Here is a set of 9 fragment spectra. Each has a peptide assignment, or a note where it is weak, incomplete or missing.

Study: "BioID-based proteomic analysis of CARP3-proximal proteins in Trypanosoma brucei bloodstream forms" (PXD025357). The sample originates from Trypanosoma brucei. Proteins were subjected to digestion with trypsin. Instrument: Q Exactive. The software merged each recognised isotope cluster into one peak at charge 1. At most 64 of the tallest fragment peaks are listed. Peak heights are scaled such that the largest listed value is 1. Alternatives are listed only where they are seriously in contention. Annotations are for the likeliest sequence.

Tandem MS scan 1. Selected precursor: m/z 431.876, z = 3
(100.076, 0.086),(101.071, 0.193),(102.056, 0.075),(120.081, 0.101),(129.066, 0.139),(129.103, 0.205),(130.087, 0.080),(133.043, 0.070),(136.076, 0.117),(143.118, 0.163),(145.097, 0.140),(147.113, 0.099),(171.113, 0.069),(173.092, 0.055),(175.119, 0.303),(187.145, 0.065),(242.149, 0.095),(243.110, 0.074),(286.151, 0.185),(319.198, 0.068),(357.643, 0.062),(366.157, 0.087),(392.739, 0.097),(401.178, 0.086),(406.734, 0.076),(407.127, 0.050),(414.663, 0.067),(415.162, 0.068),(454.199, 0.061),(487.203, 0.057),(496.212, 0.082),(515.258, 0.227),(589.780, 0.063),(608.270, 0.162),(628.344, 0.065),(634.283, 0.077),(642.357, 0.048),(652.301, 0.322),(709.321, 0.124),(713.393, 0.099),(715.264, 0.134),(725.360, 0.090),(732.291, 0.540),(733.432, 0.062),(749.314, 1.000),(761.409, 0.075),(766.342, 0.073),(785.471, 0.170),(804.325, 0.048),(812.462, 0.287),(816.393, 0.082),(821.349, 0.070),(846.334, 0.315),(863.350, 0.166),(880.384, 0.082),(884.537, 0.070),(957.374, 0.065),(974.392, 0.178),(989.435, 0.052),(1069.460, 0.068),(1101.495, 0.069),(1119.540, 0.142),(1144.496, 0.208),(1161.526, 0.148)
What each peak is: 175.119 [y1 +R]; 652.301 [y5]; 766.342 [y6 +N]; 880.384 [y7 +N]; 173.092 [b2 +AT]; 749.314 [y6-NH3]; 496.212 [y8-NH3²⁺]; 1101.495 [b10-H2O]; 145.097 [a2]; 101.071 [immonium Q]
Interpretation: ATLQNNLPNER + an aluminium ion in place of three protons (+23.958 Da) (site open), probable, 90%

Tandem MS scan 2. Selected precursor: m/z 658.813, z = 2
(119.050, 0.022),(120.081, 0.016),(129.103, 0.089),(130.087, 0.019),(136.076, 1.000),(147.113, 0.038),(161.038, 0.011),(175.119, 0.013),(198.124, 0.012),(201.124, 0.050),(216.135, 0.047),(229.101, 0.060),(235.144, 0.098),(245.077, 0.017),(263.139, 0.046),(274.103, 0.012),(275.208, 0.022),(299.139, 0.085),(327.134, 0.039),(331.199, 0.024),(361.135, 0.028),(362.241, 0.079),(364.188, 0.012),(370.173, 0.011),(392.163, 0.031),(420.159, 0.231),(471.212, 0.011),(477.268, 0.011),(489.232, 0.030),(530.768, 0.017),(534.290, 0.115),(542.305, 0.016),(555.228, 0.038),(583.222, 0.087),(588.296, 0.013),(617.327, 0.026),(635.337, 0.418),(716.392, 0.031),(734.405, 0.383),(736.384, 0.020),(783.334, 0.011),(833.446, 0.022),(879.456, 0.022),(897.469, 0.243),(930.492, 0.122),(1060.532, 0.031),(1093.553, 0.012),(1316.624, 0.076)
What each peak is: 147.113 [y1 +K]; 275.208 [y2 +K]; 362.241 [y3 +S]; 477.268 [y4 +D]; 534.290 [y5 +G]; 635.337 [y6 +T]; 734.405 [y7 +V]; 897.469 [y8 +Y]; 1060.532 [y9 +Y]; 530.768 [y9²⁺]; 420.159 [b3 +C[+39.9949]IY]; 583.222 [b4 +Y]; 783.334 [b6 +VT]; 129.103 [y1-H2O]; 130.087 [y1-NH3]; 617.327 [y6-H2O]; 716.392 [y7-H2O]; 879.456 [y8-H2O]; 229.101 [a2]; 392.163 [a3]; 555.228 [a4]; 1316.624 [precursor]; 198.124 [int SK-H2O]; 201.124 [int VT]; 216.135 [int SK]; 235.144 [int YV-CO]; 263.139 [int YV]; 274.103 [int TGD]; 299.139 [int YY-CO]; 327.134 [int YY]; 361.135 [int TGDS]; 364.188 [int YVT]; 136.076 [immonium Y]
Interpretation: C[+39.9949]IYYVTGDSKK, favoured, 75%; or something else, outside chance, 25%

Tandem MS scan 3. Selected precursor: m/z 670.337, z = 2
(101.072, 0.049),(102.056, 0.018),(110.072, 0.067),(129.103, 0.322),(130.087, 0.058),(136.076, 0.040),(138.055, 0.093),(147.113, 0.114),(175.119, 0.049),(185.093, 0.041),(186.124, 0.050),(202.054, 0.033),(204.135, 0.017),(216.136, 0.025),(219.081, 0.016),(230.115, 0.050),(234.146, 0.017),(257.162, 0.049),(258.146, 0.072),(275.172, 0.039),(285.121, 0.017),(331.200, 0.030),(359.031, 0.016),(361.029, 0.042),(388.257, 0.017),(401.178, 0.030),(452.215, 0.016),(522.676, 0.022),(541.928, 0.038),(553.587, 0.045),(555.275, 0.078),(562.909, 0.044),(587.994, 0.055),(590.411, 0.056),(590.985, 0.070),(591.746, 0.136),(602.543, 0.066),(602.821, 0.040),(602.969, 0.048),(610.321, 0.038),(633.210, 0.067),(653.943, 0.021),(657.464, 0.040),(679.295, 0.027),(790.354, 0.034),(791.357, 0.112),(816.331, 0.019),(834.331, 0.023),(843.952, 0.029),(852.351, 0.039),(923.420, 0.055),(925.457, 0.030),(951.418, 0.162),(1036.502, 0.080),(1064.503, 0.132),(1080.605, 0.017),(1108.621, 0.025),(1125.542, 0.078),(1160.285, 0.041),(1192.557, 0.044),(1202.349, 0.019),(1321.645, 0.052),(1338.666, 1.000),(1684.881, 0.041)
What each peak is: 147.113 [y1 +K]; 275.172 [y2 +Q]; 388.257 [y3 +I]; 331.200 [y6²⁺ +SSV]; 401.178 [b3 +RED]; 852.351 [b7]; 951.418 [b8 +V]; 1064.503 [b9 +I]; 1192.557 [b10 +Q]; 129.103 [y1-H2O]; 130.087 [y1-NH3]; 257.162 [y2-H2O]; 258.146 [y2-NH3]; 1036.502 [y9-NH3]; 834.331 [b7-H2O]; 923.420 [a8]; 1338.666 [precursor]; 101.072 [immonium Q]; 102.056 [immonium E]; 136.076 [immonium Y]
Interpretation: REDYNSSVIQK at M+1, secure, 99%

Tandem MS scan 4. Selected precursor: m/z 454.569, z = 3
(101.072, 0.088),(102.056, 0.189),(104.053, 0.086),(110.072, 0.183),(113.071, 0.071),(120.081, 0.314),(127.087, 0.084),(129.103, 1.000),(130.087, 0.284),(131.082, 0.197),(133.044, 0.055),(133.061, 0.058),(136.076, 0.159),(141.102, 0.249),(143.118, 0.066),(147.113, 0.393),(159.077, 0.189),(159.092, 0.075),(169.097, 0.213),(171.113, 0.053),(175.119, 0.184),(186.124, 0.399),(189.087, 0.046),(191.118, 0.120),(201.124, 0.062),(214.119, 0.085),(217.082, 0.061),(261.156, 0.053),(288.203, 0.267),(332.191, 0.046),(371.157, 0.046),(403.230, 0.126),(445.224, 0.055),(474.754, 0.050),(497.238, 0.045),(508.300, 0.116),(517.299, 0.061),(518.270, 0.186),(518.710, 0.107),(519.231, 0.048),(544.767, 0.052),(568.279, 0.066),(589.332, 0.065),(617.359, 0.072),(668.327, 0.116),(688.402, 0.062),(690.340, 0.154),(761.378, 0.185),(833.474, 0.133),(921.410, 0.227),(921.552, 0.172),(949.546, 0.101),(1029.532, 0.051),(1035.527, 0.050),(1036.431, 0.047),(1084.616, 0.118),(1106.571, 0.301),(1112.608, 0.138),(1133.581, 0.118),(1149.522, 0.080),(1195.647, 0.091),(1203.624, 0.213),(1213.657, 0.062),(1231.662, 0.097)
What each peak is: 147.113 [y1 +K]; 517.299 [y5]; 833.474 [y8 +STK]; 474.754 [y9²⁺ +N[+0.9840]]; 1035.527 [y10 +S]; 518.270 [y10²⁺]; 1106.571 [y11 +A]; 1203.624 [y12 +P]; 159.077 [b2 +AS]; 129.103 [y1-H2O]; 130.087 [y1-NH3]; 131.082 [a2]; 371.157 [int PASN[+0.9840]]; 102.056 [immonium E]
Interpretation: ASPASN[+0.9840]STKAEAVK, secure, 99%

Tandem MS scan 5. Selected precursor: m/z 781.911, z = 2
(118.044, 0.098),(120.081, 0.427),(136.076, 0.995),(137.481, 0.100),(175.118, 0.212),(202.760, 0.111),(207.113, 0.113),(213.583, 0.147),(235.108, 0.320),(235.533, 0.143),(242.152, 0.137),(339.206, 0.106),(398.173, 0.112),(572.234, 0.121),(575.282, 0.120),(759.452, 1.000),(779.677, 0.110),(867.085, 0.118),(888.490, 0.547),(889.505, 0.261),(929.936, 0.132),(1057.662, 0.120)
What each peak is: 175.118 [y1 +R]; 759.452 [y6]; 888.490 [y7 +E]; 235.108 [b2 +SF]; 398.173 [b3 +Y]; 207.113 [a2]; 120.081 [immonium F]; 136.076 [immonium Y]
Interpretation: SFYYLEPFLNLR at M+1, favoured, 80%; or something else, outside chance, 20%

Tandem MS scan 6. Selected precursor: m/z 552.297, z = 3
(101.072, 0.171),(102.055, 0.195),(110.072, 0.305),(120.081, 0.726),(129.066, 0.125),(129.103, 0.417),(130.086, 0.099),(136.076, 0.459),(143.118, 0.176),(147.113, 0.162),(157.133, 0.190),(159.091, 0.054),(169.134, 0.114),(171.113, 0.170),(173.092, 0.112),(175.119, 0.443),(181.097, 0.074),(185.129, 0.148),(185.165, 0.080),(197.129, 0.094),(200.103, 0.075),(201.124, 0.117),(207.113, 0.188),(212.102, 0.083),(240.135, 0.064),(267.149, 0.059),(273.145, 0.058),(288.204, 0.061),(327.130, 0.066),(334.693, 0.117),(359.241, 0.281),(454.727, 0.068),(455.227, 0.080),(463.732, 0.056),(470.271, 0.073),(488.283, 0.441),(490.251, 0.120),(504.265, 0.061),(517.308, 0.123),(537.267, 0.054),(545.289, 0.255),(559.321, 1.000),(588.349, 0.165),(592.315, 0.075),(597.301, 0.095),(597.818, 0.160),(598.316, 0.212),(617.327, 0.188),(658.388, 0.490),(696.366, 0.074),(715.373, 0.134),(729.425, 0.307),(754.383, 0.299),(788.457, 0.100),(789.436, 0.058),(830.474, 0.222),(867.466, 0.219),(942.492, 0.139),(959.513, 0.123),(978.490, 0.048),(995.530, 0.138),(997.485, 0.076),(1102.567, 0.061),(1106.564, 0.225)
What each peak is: 175.119 [y1 +R]; 288.204 [y2 +I]; 359.241 [y3 +A]; 488.283 [y4 +E]; 559.321 [y5 +A]; 658.388 [y6 +V]; 729.425 [y7 +A]; 830.474 [y8 +T]; 959.513 [y9 +E]; 212.102 [b2 +PN]; 327.130 [b3 +D]; 455.227 [b4 +K]; 597.301 [b6 +AA]; 696.366 [b7 +V]; 463.732 [b9²⁺ +ET]; 997.485 [b10 +A]; 470.271 [y4-H2O]; 942.492 [y9-NH3]; 592.315 [y12-NH3²⁺]; 454.727 [b9-H2O²⁺]; 490.251 [b10-H2O²⁺]; 102.055 [immonium E]
Interpretation: PNDKAAVETAVAEAIR, secure, 99%

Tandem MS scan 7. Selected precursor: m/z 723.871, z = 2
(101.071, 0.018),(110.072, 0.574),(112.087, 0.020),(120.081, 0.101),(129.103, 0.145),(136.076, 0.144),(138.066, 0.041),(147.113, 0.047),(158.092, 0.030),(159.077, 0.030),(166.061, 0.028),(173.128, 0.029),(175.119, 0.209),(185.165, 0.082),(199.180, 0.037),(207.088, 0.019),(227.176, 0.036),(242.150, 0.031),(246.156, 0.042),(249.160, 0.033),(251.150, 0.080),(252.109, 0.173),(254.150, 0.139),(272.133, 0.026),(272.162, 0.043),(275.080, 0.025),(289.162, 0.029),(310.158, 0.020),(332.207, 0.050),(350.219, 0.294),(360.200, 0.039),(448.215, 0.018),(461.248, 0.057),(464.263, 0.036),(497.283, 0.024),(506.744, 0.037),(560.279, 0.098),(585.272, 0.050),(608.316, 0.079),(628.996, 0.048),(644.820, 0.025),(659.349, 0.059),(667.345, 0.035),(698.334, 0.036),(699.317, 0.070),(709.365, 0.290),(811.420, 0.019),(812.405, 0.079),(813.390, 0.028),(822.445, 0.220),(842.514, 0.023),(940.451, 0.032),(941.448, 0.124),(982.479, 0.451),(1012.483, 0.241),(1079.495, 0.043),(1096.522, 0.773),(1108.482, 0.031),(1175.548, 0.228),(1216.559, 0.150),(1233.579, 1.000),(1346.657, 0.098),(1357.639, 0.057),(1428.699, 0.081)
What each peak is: 175.119 [y1 +R]; 289.162 [y2 +N]; 360.200 [y3 +A]; 461.248 [y4 +T]; 608.316 [y5 +F]; 709.365 [y6 +T]; 822.445 [y7 +I]; 982.479 [y8 +C[+57.0215]]; 1096.522 [y9 +N]; 1233.579 [y10 +H]; 1346.657 [y11 +L]; 350.219 [b3 +VLH]; 464.263 [b4 +N]; 158.092 [y1-NH3]; 272.133 [y2-NH3]; 1079.495 [y9-NH3]; 1216.559 [y10-NH3]; 332.207 [b3-H2O]; 185.165 [a2]; 251.150 [int LH]; 252.109 [int HN]; 275.080 [int NC[+57.0215]]; 110.072 [immonium H]; 112.087 [immonium R-NH3]; 120.081 [immonium F]
Interpretation: VLHNC[+57.0215]ITFTANR at M+1, secure, 99%

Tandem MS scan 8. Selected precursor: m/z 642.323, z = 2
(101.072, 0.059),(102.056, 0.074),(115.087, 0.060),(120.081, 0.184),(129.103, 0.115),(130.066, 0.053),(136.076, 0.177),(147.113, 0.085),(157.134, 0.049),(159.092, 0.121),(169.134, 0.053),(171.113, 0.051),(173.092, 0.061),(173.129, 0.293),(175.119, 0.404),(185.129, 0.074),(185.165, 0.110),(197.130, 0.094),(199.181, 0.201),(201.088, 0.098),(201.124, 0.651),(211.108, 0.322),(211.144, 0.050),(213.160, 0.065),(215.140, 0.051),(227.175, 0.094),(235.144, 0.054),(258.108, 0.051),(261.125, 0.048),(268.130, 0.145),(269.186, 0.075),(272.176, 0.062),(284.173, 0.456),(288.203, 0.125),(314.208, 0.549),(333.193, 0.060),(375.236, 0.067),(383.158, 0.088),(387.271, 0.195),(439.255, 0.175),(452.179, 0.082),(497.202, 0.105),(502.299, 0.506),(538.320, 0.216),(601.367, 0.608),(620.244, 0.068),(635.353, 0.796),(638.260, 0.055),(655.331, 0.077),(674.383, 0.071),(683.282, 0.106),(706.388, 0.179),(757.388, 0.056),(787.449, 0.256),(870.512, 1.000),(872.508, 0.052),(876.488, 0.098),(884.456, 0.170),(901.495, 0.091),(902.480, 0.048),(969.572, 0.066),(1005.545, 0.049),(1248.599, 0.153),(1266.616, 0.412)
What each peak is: 175.119 [y1 +R]; 288.203 [y2 +L]; 387.271 [y3 +V]; 502.299 [y4 +D]; 601.367 [y5 +V]; 787.449 [y6 +W]; 901.495 [y7 +N]; 211.108 [b2 +LN[-17.0265]]; 268.130 [b3 +G]; 383.158 [b4 +D]; 497.202 [b5 +N]; 683.282 [b6 +W]; 884.456 [y7-NH3]; 159.092 [immonium W]
Interpretation: LN[-17.0265]GDNWVDVLR, favoured, 70%; or something else, outside chance, 30%

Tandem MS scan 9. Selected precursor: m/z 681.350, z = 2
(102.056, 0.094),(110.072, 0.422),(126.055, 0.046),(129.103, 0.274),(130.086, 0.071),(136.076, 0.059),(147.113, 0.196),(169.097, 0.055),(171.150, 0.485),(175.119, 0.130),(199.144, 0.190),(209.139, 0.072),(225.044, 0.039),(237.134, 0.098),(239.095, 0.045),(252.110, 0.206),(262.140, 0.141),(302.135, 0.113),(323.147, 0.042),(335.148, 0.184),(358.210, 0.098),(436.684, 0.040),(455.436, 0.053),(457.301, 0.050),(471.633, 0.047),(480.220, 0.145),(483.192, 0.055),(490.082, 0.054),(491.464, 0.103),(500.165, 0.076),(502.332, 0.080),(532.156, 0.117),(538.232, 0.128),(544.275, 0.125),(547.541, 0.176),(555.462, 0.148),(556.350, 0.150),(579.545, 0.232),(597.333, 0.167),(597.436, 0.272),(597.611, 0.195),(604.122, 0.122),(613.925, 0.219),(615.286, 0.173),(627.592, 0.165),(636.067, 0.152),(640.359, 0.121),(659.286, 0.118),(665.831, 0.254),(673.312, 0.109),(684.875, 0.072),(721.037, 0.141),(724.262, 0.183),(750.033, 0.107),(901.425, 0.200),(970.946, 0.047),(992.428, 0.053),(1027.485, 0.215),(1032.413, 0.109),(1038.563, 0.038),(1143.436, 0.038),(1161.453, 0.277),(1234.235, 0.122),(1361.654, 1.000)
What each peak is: 147.113 [y1 +K]; 262.140 [y2 +D]; 1038.563 [y9]; 252.110 [b2 +HN]; 323.147 [b3 +A]; 901.425 [b8]; 129.103 [y1-H2O]; 130.086 [y1-NH3]; 102.056 [immonium E]; 110.072 [immonium H]
Interpretation: HNAHLAQEVVDK at M+1, uncertain, 50%; or something else, uncertain, 50%